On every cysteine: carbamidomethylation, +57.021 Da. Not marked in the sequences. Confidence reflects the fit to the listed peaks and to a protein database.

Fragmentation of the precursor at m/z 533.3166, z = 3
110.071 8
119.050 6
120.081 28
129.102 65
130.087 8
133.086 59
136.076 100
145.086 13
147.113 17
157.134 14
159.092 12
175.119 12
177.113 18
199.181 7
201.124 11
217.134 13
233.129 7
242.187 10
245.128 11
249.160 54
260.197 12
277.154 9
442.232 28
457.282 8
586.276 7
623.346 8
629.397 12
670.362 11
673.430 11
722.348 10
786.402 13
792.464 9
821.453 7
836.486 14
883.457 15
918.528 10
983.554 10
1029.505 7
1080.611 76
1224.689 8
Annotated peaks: y1 +K at 147.11, y2 +I at 260.20, y6 at 673.43, y7 +Y at 836.49, y8 +F at 983.55, y9 +P at 1080.61, b2 +YI at 277.15, y1-H2O at 129.10, y1-NH3 at 130.09, y2-H2O at 242.19, a2 at 249.16, internal-PF-CO at 217.13, internal-PF at 245.13, internal-PFYTNV at 722.35, immonium F at 120.08, immonium Y at 136.08
Candidate: YILKPFYTNVVIK (near certain, 99%)
Share of listed intensity explained: 59%
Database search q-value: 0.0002
Order not shown by the fragments: Y1-I2, L3-K4, T8-V11

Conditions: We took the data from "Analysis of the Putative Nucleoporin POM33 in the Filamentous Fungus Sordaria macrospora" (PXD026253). Derived from Sordaria macrospora. Experimental condition: material: mycelium; medium: biomalt maize medium (BMM), liquid; time: 3 days growth; extract: anti-TagRFP-T pulldown, in-gel tryptic digest. The digest was prepared with trypsin. Recorded on Q Exactive HF. Fragment peaks have been charge-reduced to 1+ wherever their charge could be determined.